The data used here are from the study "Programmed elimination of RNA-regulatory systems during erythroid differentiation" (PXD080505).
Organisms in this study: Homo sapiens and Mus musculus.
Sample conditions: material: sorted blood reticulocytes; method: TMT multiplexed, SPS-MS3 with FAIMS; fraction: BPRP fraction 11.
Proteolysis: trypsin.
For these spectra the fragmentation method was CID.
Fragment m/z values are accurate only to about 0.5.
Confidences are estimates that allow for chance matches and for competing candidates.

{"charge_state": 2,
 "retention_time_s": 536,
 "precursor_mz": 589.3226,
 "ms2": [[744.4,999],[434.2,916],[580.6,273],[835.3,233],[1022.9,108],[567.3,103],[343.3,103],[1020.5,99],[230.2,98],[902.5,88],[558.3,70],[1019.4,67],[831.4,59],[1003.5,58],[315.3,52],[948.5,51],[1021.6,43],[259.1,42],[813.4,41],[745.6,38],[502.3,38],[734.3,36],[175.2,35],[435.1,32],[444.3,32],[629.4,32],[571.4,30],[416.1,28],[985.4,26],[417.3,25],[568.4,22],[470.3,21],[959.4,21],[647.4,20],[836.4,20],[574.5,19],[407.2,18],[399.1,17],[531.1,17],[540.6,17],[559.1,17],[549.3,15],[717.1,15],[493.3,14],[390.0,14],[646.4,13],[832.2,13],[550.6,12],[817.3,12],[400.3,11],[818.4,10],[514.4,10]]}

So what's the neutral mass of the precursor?
Taking the proton mass 1.00728 off the m/z and then multiplying by 2 gives 1176.631 Da.

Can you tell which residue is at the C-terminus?
Residue: arginine (R).

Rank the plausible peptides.
(tmt)-ITNADSATR
Match probability: 99%
Lower-ranked matches: -

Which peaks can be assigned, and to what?
b5 744.4
y4 434.2
parent-H2O(2+) 580.6
y8 835.3
b1 343.3
b7 902.5
b3 558.3
b6 831.4
b8 1003.5
a1 315.3
y2-NH3 259.1
b6-H2O 813.4
y7 734.3
y1 175.2
y4 iso1 435.1
b2 444.3
b4 629.4
y4-H2O 416.1
b8-H2O 985.4
y8 iso1 836.4
b3 iso1 559.1

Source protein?
Stomatin (STOM, P27105, Homo sapiens), residues 136 to 144 (not unique: other genes encoding it, 1).

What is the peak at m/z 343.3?
m/z 343.3 is assigned as b1, that is, the first residue (I), charge 1+.

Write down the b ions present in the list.
b1, b2, b3, b4, b5, b6, b7 and b8.